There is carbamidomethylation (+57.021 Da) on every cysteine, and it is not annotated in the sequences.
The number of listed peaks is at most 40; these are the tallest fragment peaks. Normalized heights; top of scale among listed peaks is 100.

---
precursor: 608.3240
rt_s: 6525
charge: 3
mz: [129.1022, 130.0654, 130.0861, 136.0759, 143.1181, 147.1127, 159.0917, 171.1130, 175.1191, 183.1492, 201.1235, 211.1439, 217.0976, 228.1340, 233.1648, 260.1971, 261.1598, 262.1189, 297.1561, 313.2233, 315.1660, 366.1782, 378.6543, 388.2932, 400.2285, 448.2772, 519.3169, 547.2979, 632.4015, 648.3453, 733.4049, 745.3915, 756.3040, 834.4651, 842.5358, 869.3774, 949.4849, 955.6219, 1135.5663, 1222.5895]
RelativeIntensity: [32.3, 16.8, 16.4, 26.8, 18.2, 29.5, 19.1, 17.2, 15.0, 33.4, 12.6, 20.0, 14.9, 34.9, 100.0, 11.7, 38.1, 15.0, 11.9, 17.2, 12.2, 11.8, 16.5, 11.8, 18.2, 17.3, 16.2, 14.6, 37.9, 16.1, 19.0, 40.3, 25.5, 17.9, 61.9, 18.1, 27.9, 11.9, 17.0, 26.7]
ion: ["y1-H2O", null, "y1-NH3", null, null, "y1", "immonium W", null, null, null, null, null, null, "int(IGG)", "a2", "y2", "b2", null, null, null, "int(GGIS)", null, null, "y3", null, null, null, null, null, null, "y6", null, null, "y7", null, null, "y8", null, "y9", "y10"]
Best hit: LFIGGISWDTTEDKLK, 99%
Modified residues: none
Molecular formula: C84H131N19O26
Error: -0.6 ppm
Intensity explained: 44%
Bonds covered: 9 of 15
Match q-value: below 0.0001
Observed mass: 1821.950 Da
Residues whose order the peaks leave open: L1-F2, I3-I6, T11-D13
Probable second peptide in the scan: FNNENHLIPILATSLK [z=3] - b2 262.1189, y4 448.2772, y5 519.3169, y6 632.4015, b6 756.3040, y8 842.5358, y9 955.6219

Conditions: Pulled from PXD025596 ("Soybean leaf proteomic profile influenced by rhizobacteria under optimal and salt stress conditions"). The analysed material came from Glycine max. Sample details: material: leaf; setting: growth chamber, vermiculite; time: 28 days after planting. Peptides were generated by digestion with trypsin. Instrument | Q Exactive HF.